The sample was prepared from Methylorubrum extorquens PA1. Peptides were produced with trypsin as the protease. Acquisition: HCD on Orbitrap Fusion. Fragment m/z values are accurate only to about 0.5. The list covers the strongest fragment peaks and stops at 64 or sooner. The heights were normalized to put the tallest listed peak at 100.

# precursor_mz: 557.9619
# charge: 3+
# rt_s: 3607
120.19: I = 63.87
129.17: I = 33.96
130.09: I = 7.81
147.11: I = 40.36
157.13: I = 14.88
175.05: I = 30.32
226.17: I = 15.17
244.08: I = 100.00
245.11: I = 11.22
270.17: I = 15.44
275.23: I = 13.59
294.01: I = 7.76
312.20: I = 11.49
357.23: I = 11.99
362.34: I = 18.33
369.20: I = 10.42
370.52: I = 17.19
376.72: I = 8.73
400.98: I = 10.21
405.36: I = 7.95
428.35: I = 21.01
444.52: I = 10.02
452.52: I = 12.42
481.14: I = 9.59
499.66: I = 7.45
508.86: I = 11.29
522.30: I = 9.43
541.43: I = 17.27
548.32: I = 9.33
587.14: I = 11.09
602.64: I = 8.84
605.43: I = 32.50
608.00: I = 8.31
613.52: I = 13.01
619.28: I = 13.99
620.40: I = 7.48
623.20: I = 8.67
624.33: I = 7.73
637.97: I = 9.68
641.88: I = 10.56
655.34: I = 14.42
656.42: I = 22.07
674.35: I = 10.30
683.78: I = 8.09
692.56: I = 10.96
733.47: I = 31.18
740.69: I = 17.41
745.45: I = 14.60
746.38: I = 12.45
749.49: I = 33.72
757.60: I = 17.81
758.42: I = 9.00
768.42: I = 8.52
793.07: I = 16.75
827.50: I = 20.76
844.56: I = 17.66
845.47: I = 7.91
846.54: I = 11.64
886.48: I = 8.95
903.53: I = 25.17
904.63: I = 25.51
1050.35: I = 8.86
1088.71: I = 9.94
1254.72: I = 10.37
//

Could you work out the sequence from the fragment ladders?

The uncharged mass of the precursor at m/z 557.9619 (3+) is 1670.864 Da.

For the y series, read from the C-terminus and start from water plus a proton (19.018):
y1 147.11: +128.09 = K/Q
y2 244.08: +96.97 = P
y3 357.23: +113.15 = L/I
y4 428.35: +71.12 = A
y5 541.43: +113.08 = L/I
y6 656.42: +114.99 = D
y7 757.60: +101.18 = T
y8 904.63: +147.03 = F
y10 1088.71: +184.08 = possibly A + L/I, or P + S
From the last y ion up to MH+: 583.16 = a gap (residues unknown)

b ladder as read from the N-terminus, with a proton (1.007) as the base:
b2 175.05: +174.04 = a mass that would fit S + S
b ion 655.34: +480.29 = a gap (residues unknown)
b ion 768.42: +113.08 = L/I

b 175.05 plus y 1088.71 differs from the neutral mass plus two protons by 409.12 = a gap (residues unknown)
b 655.34 plus y 1088.71 differs from the neutral mass plus two protons by 71.17 = A

Sequence with mass gaps: <174.04><409.12>ALFTDLALP(K/Q). Leu and Ile weigh the same, so both are written L.

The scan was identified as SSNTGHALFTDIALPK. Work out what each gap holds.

SS weighs 174.064, for the gap of 174.04.
NTGH weighs 409.171, for the gap of 409.12.
Its calculated mass is 1670.863 Da, and the precursor gives 1670.864.

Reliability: 99%
Peak assignments: 120.19 imm F, 129.17 y1-H2O, 147.11 y1, 157.13 b2-H2O, 175.05 b2, 226.17 y2-H2O, 244.08 y2, 357.23 y3, 428.35 y4, 508.86 b10(2+), 541.43 y5, 613.52 y11(2+), 641.88 y12(2+), 655.34 b7, 656.42 y6, 692.56 y13(2+), 749.49 y14(2+), 757.60 y7, 758.42 y7 iso1, 768.42 b8, 793.07 y15(2+), 904.63 y8, 1088.71 y10